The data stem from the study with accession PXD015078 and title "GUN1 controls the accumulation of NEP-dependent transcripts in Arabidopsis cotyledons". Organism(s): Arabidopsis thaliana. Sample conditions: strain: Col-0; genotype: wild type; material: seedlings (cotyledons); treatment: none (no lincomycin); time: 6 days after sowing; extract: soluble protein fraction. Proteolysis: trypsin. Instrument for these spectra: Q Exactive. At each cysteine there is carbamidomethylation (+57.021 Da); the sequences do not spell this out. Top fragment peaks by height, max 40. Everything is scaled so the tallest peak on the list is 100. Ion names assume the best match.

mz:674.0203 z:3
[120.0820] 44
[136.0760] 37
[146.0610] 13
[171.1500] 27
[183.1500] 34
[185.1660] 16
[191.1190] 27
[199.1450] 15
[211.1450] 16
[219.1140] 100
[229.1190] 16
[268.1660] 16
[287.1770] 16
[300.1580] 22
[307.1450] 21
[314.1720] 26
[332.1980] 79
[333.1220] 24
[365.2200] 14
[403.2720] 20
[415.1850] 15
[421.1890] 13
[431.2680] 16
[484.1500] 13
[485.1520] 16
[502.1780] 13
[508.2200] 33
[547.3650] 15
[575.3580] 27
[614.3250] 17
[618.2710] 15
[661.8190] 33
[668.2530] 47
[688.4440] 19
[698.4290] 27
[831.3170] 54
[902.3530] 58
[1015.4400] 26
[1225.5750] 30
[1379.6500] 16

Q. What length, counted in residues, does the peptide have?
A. Its length is 18 residues.

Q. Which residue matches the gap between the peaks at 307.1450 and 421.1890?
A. They sit 114.0440 apart, and that matches asparagine (N) (residue mass 114.0429).

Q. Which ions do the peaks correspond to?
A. 307.1450 (y2), 421.1890 (y3), 508.2200 (y4), 668.2530 (y5), 831.3170 (y6), 902.3530 (y7), 1015.4400 (y8), 1225.5750 (y10), 661.8190 (y11^2), 1379.6500 (y12), 219.1140 (b2), 332.1980 (b3), 431.2680 (b4), 698.4290 (b7), 191.1190 (a2), 403.2720 (a4), 183.1500 (internal PL-28), 211.1450 (internal PL), 268.1660 (internal PLG), 365.2200 (internal PLGP), 575.3580 (internal PLGPPL), 120.0820 (immonium F), 136.0760 (immonium Y)

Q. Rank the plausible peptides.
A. FALVPLGPPLLAYCSNCK
Probability: 0.99

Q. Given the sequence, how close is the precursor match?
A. The m/z calculates to 674.0180, so the error is +3.4 ppm.

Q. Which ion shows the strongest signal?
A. m/z 219.1140 represents b2, namely the first 2 residues (FA), charge 1+.

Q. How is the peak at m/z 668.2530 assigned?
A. The peak at m/z 668.2530 comes from y5, that is, the last 5 residues (CSNCK), charge 1+.